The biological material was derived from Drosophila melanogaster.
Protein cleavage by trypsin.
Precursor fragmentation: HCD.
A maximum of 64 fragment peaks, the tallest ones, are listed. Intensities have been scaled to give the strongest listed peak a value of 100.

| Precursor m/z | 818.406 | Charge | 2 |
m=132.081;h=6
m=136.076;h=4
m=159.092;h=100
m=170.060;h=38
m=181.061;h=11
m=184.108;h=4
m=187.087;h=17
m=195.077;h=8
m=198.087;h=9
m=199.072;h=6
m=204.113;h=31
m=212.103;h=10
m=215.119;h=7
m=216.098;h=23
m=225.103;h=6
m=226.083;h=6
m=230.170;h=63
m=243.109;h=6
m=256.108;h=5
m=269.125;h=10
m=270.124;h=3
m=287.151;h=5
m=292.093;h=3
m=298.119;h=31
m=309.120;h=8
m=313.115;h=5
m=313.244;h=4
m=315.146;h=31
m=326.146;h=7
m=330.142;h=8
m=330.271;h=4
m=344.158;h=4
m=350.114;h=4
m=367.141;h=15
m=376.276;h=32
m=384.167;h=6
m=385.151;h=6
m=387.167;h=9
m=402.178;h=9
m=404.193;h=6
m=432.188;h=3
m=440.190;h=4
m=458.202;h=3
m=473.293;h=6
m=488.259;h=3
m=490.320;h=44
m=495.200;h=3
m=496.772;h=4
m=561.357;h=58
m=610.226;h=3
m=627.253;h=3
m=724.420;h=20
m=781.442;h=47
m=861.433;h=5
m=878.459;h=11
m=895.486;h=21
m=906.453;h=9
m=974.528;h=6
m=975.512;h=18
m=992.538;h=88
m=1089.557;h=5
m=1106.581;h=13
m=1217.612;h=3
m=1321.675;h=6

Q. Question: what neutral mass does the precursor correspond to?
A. The value is 1634.797 Da, the product of (m/z − 1.00728) and 2.

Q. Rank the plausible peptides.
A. WQSQNPNGYANK(tmt) [high]

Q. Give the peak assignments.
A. 136.076 (Imm-Y); 159.092 (Imm-W); 184.108 (NP-CO internal); 198.087 (QS-H2O internal); 212.103 (NP internal); 216.098 (QS internal); 230.170 (tag ion); 243.109 (QN internal); 269.125 (PNG internal); 287.151 (a2); 298.119 (b2-NH3); 315.146 (b2); 326.146 (NPN internal); 330.142 (SQN internal); 344.158 (QSQ internal); 376.276 (y1); 384.167 (b3-H2O); 385.151 (b3-NH3); 402.178 (b3); 432.188 (PNGY internal); 458.202 (QSQN internal); 473.293 (y2-NH3); 488.259 (y7-NH3²⁺); 490.320 (y2); 496.772 (y7²⁺); 561.357 (y3); 627.253 (b5-NH3); 724.420 (y4); 781.442 (y5); 878.459 (y6-NH3); 895.486 (y6); 975.512 (y7-NH3); 992.538 (y7); 1089.557 (y8-NH3); 1106.581 (y8); 1217.612 (y9-NH3); 1321.675 (y10)

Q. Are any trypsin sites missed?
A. There are none.

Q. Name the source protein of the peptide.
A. UDP-glucose 4-epimerase (Gale, Q9W0P5), residues 339 to 350.